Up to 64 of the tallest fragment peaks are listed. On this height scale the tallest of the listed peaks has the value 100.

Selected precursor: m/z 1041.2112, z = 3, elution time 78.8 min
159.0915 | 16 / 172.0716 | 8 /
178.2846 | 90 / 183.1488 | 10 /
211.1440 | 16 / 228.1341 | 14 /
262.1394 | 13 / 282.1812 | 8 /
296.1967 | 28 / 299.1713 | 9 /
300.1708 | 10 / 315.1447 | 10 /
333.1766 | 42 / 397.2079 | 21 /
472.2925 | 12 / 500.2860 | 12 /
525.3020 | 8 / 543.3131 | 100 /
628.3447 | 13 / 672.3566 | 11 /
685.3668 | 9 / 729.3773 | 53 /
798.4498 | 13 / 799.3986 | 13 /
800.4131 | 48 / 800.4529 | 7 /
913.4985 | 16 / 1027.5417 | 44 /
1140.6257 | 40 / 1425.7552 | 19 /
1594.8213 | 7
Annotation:
- 159.0915: imm. W
- 172.0716: internal-NG
- 183.1488: internal-PI-CO
- 211.1440: internal-PI
- 228.1341: internal-NL
- 262.1394: y2
- 282.1812: internal-PIA
- 296.1967: b3-H2O
- 299.1713: internal-QGL
- 300.1708: internal-LW
- 315.1447: internal-WQ
- 333.1766: y3
- 397.2079: internal-GEPI
- 472.2925: a4
- 500.2860: b4
- 525.3020: y5-H2O
- 543.3131: y5
- 628.3447: b5
- 672.3566: y6
- 685.3668: b6
- 729.3773: y7
- 798.4498: b7
- 800.4131: y8
- 913.4985: y9
- 1027.5417: y10
- 1140.6257: y11
- 1425.7552: y14
Potential peptides: {"VTLWQGLADQSNLNGVDAVINLAGEPIADK": "90%"}
Modified residues: none; Formula: C137H221N37O46; Explained intensity: 84%; Bond coverage: 14 of 29; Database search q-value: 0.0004; Measured neutral mass: 3120.612 Da; Stretches of unproven order: V1-W4, A8-V16, D17-V19, P26-I27, D29-K30

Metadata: The specimen is from Escherichia coli. Conditions of this sample: run type: fraction series; strain: K12; material: affinity pull-down eluate from cell lysate; genotype: SPA-tagged nusG; treatment: anti-FLAG pull-down, bait NusG; extract: sulfo-SDA crosslinked tryptic peptides, peptide size exclusion fraction; fraction: SEC fraction 06. Proteins were cut into peptides with trypsin. Mass spectrometer used: Orbitrap Fusion Lumos.